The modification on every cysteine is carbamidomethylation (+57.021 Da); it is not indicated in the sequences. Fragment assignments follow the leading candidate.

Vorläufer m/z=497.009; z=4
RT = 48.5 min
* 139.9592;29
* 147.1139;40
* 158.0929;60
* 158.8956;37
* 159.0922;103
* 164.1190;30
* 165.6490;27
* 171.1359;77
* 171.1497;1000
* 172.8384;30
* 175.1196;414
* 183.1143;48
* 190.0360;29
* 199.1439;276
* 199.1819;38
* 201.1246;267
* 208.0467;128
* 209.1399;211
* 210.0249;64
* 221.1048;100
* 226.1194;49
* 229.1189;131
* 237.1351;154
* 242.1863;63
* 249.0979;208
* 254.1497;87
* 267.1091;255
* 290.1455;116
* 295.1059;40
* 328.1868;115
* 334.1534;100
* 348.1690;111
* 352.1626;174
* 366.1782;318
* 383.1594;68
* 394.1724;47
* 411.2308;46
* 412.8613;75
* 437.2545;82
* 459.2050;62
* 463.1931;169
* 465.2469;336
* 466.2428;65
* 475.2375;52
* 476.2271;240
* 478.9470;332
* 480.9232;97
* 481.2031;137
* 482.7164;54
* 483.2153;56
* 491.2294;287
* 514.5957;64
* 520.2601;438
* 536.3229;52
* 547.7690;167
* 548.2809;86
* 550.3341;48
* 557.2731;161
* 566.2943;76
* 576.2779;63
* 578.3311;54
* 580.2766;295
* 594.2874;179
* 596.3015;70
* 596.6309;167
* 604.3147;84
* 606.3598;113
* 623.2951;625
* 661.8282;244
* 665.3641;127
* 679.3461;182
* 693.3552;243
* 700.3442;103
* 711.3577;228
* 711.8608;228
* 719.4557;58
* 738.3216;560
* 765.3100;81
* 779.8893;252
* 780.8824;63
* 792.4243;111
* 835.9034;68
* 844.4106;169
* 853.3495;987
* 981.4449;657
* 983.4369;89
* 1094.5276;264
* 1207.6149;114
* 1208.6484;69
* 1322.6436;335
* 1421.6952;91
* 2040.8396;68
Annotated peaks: 175.1196 is y1, 290.1455 is y2, 476.2271 is y3, 623.2951 is y4, 738.3216 is y5, 853.3495 is y6, 981.4449 is y7, 491.2294 is y7(2+), 1094.5276 is y8, 547.7690 is y8(2+), 1207.6149 is y9, 604.3147 is y9(2+), 1322.6436 is y10, 661.8282 is y10(2+), 1421.6952 is y11, 711.3577 is y11(2+), 779.8893 is y12(2+), 520.2601 is y12(3+), 844.4106 is y13(2+), 596.3015 is y14(3+), 199.1439 is b2, 158.0929 is y1-17, 459.2050 is y3-17, 482.7164 is y7-17(2+), 835.9034 is y13-17(2+), 171.1497 is a2, 201.1246 is int(VE-28), 209.1399 is int(HV-28), 229.1189 is int(VE), 237.1351 is int(HV), 242.1863 is int(IK), 249.0979 is int(EH-18), 267.1091 is int(EH), 328.1868 is int(VVE), 334.1534 is int(FW), 348.1690 is int(VEH-18), 352.1626 is int(HVD), 366.1782 is int(VEH), 465.2469 is int(VVEH), 481.2031 is int(EHVD), 159.0922 is imm(W), 483.2153 is y7-17(2+) iso1, 711.8608 is y11(2+) iso1
Proposed sequence: VVVEHVDIIKDDFWDR (prob. 0.99)
Modified residues: none | Chemical formula: C91H137N23O27 | Explained intensity: 71% | Bonds covered: 14 of 15 | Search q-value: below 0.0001 | Neutral mass: 1984.007 Da | Order not shown by the fragments: none

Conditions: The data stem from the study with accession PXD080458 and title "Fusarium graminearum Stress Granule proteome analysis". Organism of origin: Fusarium graminearum. Conditions of this sample: extract: stress granule-enriched fraction. The proteins had been digested by trypsin. Measured on Q Exactive.